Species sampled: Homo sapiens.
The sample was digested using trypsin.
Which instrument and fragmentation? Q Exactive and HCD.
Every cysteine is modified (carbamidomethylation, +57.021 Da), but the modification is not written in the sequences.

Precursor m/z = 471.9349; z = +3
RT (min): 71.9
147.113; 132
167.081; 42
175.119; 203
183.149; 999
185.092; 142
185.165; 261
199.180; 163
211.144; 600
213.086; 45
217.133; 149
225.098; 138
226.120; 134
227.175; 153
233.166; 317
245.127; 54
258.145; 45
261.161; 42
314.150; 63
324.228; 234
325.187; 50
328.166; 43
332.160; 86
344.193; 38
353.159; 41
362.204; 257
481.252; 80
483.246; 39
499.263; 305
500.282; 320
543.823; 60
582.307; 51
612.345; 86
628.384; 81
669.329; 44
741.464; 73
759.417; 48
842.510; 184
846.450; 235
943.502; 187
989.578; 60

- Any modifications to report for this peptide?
  No modification to report.

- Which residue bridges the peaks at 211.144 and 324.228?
  Spacing 113.084 -> leucine or isoleucine (L/I), residue mass 113.084.

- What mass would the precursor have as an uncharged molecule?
  M = (m/z − 1.00728) × 3 = 1412.783 Da.

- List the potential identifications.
    PILFPSFIHSQK (99%)

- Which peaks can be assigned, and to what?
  [(147.113, "y1"), (362.204, "y3"), (499.263, "y4"), (612.345, "y5"), (759.417, "y6"), (846.450, "y7"), (943.502, "y8"), (211.144, "b2"), (324.228, "b3"), (258.145, "y2-NH3"), (344.193, "y3-H2O"), (481.252, "y4-H2O"), (183.149, "a2"), (167.081, "int(PS-H2O)"), (185.092, "int(PS)"), (199.180, "int(IL-CO)"), (217.133, "int(FP-CO)"), (225.098, "int(HS)"), (227.175, "int(IL)"), (233.166, "int(LF-CO)"), (245.127, "int(FP)"), (261.161, "int(LF)"), (314.150, "int(FPS-H2O)"), (332.160, "int(FPS)"), (353.159, "int(HSQ)"), (582.307, "int(PSFIH)")]

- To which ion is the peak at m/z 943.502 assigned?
  What appears at m/z 943.502 is y8, namely the last 8 residues (PSFIHSQK), charge 1+.

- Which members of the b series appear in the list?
  b2 and b3.

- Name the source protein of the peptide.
  Catalase (CAT, P04040), residues 158 to 169.

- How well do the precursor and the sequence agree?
  Calculation gives m/z 471.9345, hence an error of +0.9 ppm.